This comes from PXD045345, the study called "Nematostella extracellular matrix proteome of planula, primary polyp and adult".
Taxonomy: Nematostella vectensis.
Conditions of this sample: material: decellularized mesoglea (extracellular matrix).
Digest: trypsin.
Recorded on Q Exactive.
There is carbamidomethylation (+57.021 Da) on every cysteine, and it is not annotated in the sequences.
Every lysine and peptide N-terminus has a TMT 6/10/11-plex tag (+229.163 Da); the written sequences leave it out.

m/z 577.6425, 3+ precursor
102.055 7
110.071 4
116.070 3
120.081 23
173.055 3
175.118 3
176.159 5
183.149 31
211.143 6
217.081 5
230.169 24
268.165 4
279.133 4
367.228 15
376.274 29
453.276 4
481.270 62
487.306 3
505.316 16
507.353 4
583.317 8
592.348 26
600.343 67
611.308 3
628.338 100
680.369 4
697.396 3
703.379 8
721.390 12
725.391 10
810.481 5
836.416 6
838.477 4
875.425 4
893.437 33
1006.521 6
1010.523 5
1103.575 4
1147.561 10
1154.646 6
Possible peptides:
- HNFPIGDESEK - high, 99%
Bond coverage: 10 of 10
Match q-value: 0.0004
Source protein: fumarate hydratase (NEMVEDRAFT_v1g237597, A7SYK1)
Marked peaks:
ion	m/z
imm(E)	102.055
imm(H)	110.071
imm(F)	120.081
internal GD	173.055
internal PI-CO	183.149
internal PI	211.143
internal ES	217.081
cleaved tag	230.169
internal PIG	268.165
b1	367.228
y1	376.274
a2	453.276
b2	481.270
y2-H2O	487.306
y2	505.316
y3	592.348
a3	600.343
b3-NH3	611.308
b3	628.338
a4	697.396
y4-H2O	703.379
y4	721.390
b4	725.391
a5	810.481
y5	836.416
b5	838.477
y6-H2O	875.425
y6	893.437
y7	1006.521
b7	1010.523
y8	1103.575